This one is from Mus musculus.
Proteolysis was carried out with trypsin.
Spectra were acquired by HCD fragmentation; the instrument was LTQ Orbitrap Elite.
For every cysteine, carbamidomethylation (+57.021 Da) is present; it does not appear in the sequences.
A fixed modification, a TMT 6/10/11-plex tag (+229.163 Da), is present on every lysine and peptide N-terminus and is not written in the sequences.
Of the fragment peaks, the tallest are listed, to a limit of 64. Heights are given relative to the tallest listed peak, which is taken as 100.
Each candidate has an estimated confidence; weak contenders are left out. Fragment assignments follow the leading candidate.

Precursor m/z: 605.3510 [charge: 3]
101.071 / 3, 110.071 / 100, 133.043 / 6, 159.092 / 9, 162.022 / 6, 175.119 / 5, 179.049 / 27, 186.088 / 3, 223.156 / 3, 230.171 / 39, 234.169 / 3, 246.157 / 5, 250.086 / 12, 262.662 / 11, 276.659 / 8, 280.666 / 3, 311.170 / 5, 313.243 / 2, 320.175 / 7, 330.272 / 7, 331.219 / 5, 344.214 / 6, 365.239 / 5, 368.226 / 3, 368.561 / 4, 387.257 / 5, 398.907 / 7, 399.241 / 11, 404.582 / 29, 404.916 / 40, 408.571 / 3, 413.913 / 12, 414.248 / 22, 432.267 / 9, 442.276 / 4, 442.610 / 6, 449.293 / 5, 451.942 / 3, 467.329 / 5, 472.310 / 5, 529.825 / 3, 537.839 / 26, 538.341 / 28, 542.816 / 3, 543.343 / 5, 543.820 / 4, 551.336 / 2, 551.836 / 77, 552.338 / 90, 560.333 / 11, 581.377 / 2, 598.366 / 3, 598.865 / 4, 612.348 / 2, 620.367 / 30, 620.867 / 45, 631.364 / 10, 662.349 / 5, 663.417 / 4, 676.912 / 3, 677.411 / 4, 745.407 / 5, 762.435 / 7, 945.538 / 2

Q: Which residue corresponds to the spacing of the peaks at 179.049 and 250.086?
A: Subtraction gives 71.037, which matches the residue mass of alanine (A) (71.037).

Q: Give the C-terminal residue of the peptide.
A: Cysteine, C.

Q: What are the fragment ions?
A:
* 179.049 = y1
* 250.086 = y2
* 331.219 = b1
* 432.267 = b2
* 631.364 = b4
* 745.407 = b5
* 551.836 = b6^2
* 620.367 = b7^2
* 676.912 = b8^2
* 543.343 = ANK internal
* 101.071 = immonium Q
* 110.071 = immonium H
* 133.043 = immonium C(cam)
* 230.171 = intact tag
* 552.338 = b6^2 M+1
* 620.867 = b7^2 M+1
* 677.411 = b8^2 M+1

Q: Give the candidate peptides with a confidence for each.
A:
#1 TTQANKHIIVAC	99%